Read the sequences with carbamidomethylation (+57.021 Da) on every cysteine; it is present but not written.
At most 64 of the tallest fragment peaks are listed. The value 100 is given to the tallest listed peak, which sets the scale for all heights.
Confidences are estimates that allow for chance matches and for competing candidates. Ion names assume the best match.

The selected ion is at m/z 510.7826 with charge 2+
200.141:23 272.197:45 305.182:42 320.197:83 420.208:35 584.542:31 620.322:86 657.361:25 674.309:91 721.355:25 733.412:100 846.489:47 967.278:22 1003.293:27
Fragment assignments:
- y3, 305.18
- y4, 420.21
- y5, 620.32
- y6, 733.41
- y7, 846.49
Top candidate: SSIIK(lac)DGTK (strong, 90%)
Formula: C43H77N11O17; Calculated monoisotopic mass: 1019.5499 Da; Bonds covered: 5 of 8; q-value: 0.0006; From protein: Inactive phospholipase C-like protein 2 (PLCL2, Q9UPR0); Protein positions: 105-113; Species: Homo sapiens; Measured neutral mass: 1019.551 Da; Residues whose order the peaks leave open: G7-K9

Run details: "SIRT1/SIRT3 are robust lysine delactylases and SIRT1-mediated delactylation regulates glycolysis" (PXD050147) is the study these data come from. Material from Homo sapiens was analysed. Sample details: strain: HepG2; material: cells; health: hepatoblastoma; genotype: SIRT1 knockout; extract: lysine lactylation peptide enrichment (pan anti-Kla). The digest was prepared with trypsin. These are HCD spectra acquired on Q Exactive HF.